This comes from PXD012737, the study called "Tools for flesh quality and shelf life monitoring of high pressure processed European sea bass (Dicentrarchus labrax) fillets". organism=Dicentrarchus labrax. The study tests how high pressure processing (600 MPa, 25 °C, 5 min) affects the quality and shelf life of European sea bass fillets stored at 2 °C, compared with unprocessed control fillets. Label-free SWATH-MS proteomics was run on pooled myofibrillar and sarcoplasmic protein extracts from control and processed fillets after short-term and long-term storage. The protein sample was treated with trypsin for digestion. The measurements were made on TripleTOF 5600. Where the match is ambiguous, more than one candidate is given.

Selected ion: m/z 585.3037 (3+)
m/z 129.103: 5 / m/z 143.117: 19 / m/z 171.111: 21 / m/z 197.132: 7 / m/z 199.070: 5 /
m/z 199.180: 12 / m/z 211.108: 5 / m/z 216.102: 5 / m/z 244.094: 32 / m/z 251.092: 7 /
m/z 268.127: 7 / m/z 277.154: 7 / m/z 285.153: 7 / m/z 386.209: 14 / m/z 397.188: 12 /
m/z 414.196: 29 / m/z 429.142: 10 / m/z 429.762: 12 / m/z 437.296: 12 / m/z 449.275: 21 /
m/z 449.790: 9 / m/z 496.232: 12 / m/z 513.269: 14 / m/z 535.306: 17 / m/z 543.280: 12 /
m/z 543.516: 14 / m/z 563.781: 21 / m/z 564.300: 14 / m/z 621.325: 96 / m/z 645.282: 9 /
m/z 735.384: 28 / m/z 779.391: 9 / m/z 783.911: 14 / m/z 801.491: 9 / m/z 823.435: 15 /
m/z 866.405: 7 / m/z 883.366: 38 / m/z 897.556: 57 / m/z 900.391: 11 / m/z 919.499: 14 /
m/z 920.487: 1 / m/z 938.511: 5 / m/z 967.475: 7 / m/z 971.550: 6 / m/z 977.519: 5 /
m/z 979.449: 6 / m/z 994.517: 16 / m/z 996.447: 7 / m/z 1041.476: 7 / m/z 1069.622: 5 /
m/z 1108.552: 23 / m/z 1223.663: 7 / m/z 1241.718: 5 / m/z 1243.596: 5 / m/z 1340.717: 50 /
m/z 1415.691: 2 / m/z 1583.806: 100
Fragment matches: 897.556 -> y(8); 449.275 -> y(8)++; 535.306 -> y(10)++ +GD; 621.325 -> y(12)++ +GD; 1340.717 -> y(13) +V; 735.384 -> y(14)++ +E; 1583.806 -> y(15) +N; 171.111 -> b(2) +AV; 285.153 -> b(3) +N; 414.196 -> b(4) +E; 513.269 -> b(5) +V; 268.127 -> b(3)-NH3; 496.232 -> b(5)-NH3; 143.117 -> a(2); 244.094 -> internal-NE
Assignment: AVNEVGDGDPSKPITVR - 0.90
Modified residues: none | Calculated mass: 1752.9006 Da | Bonds covered: 6 of 16 | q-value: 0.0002 | Organism: Dicentrarchus labrax | Order not fixed by the main ion series: A1-V2, G6-D7, G8-D9, P10-R17